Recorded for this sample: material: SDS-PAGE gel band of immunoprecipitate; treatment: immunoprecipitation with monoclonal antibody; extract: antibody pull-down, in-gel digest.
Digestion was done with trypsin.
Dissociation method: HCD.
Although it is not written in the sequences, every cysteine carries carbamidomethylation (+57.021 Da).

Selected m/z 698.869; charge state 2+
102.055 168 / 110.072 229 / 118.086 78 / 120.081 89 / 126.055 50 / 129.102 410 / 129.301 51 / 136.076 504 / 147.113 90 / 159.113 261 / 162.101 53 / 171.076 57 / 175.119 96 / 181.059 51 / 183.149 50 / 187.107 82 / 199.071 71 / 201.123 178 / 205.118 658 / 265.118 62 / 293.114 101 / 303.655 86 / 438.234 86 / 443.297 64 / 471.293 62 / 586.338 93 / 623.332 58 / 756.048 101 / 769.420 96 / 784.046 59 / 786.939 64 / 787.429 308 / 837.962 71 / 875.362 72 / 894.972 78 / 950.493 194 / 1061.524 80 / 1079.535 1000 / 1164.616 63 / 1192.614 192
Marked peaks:
- 118.086: y1
- 205.118: y2
- 471.293: b5
- 787.429: b9
- 950.493: b10
- 1079.535: b11
- 1192.614: b12
- 187.107: y2-H2O
- 769.420: b9-H2O
- 1061.524: b11-H2O
- 443.297: a5
- 201.123: internal IS
- 265.118: internal TY
- 293.114: internal YE
- 102.055: immonium E
- 136.076: immonium Y
Best candidate: KVSGVGGTTYEISV, probable
Mods: none; Molecular formula: C61H101N15O22; Theoretical neutral mass: 1395.7246 Da; Matched intensity: 62%; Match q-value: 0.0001; Neutral mass: 1395.723 Da